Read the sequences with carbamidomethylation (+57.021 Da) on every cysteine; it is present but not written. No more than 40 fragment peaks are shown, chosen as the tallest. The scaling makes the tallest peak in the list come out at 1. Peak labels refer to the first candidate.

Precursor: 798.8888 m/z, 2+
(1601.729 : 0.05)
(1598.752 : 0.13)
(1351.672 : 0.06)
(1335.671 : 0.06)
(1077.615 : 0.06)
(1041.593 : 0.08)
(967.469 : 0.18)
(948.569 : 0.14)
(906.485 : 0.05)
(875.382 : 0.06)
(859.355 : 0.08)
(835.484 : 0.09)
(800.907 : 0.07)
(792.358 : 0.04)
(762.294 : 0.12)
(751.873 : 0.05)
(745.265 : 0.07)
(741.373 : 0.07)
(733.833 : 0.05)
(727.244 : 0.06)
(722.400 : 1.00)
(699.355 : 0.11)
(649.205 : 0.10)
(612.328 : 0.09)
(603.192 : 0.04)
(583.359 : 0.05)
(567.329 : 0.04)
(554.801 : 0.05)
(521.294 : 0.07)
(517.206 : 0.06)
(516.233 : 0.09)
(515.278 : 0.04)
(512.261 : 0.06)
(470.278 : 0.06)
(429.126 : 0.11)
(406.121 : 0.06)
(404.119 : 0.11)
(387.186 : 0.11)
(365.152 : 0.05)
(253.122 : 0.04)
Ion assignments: 512.261 y4 | 722.400 y6 | 835.484 y7 | 948.569 y8 | 1077.615 y9 | 1351.672 y11 | 406.121 b3 | 649.205 b5 | 762.294 b6 | 875.382 b7 | 745.265 b6-NH3 | 470.278 int. PIMK | 517.206 int. CNEL | 567.329 int. PIMKP
Best candidate: NMCNELLPIMKPH (very high, 99%)
Calculated mass: 1595.7622 Da
Intensity explained: 51%
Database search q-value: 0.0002
Source protein: Carbonyl reductase [NADPH] 3 (CBR3, O75828)
Location: 120-132
Cleavage: one end was not made by the enzyme
Order not fixed by the main ion series: N1-M2, P8-I9, M10-H13

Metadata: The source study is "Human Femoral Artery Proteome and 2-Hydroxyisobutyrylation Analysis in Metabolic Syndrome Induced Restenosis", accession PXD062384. Source organism: Homo sapiens. For digestion, trypsin was used. Source instrument: timsTOF Pro. Fragment peaks have been charge-reduced to 1+ wherever their charge could be determined.